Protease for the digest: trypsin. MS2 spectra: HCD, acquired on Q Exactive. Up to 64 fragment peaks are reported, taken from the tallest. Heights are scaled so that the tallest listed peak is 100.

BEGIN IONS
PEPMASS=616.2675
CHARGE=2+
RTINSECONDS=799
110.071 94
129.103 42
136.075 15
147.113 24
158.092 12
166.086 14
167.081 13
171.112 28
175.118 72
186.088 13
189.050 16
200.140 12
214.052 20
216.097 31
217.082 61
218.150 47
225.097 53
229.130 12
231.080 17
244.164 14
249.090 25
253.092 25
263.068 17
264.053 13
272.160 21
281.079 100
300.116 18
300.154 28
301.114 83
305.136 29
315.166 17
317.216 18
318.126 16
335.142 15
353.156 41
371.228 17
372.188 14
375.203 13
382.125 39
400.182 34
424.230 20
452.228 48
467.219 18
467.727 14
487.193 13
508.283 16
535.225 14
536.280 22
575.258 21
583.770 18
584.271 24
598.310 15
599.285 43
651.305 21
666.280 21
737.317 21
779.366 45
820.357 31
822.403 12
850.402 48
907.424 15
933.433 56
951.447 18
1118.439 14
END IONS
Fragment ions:
281.079: y2 +M(ox)D
382.125: y3 +T
1118.439: y11
171.112: b2 +IG
300.154: b3 +E
536.280: b5 +VH
651.305: b6 +D
779.366: b8 +GA
850.402: b9 +A
951.447: b10 +T
217.082: y2-CH4SO
263.068: y2-H2O
318.126: y3-CH4SO
933.433: b10-H2O
467.219: b10-H2O++
272.160: a3
508.283: a5
822.403: a9
110.071: imm. H
Peptide: IGEVHDGAATM(ox)D - likely or LGEVHDGAATM(ox)D - unlikely
These differ only by I and L, which have the same mass.
Measured neutral mass: 1230.520 Da